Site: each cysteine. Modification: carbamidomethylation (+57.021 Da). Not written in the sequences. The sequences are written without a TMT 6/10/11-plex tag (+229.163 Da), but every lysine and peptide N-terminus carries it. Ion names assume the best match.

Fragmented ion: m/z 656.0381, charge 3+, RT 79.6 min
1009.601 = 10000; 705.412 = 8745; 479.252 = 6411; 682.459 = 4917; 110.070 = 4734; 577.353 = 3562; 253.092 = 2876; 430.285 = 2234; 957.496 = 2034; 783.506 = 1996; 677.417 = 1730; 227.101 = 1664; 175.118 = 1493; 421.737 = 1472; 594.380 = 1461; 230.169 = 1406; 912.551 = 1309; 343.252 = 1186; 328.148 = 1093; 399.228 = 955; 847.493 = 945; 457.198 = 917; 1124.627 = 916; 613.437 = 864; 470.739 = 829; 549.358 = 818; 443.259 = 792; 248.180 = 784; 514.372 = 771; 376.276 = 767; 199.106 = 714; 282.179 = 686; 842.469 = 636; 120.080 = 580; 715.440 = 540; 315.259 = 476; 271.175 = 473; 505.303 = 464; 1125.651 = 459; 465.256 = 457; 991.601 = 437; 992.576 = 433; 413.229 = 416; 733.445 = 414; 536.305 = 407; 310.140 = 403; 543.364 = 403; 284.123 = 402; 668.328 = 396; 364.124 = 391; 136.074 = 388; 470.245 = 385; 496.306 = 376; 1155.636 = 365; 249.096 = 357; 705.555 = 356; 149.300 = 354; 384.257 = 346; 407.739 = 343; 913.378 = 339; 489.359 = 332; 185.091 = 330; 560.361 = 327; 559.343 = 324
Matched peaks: 175.12 y1 +R, 514.37 y4 +LIL, 613.44 y5 +V, 682.46 y6 +S(-18.01), 783.51 y7 +T, 912.55 y8 +E, 1009.60 y9 +P, 505.30 y9(2+), 1124.63 y10 +D, 343.25 b1 +L, 430.29 b2 +S, 577.35 b3 +F, 705.41 b4 +Q, 842.47 b5 +H, 421.74 b5(2+), 957.50 b6 +D, 479.25 b6(2+), 271.18 y2-NH3, 384.26 y3-NH3, 992.58 y9-NH3, 559.34 b3-H2O, 413.23 b5-NH3(2+), 470.25 b6-H2O(2+), 470.74 b6-NH3(2+), 668.33 b10-H2O(2+), 315.26 a1, 549.36 a3, 677.42 a4, 199.11 int PE-CO, 227.10 int PE, 253.09 int HD, 282.18 int S(-18.01)VL, 310.14 int PET-H2O, 328.15 int PET, 110.07 Imm-H, 120.08 Imm-F, 230.17 whole tag
Match: LSFQHDPETS(-18.01)VLILR - 0.90
Precursor error: +1.9 ppm; Share of listed intensity explained: 83%; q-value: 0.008; Protein match: Neutral alpha-glucosidase AB (Ganab, Q8BHN3); Residues: 915-929; Protein's organism: Mus musculus; Observed mass: 1965.092 Da

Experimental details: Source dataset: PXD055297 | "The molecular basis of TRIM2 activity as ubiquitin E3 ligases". Species in the dataset: Homo sapiens and Mus musculus. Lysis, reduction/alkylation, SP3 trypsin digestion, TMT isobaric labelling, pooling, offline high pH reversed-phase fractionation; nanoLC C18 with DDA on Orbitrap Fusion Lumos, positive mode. Experimental condition: method: TMT isobaric labelling, high pH reversed-phase fractionation, nanoLC-MS/MS DDA; fraction: fraction 3. Proteins were cut into peptides with trypsin. Spectra were acquired by HCD fragmentation.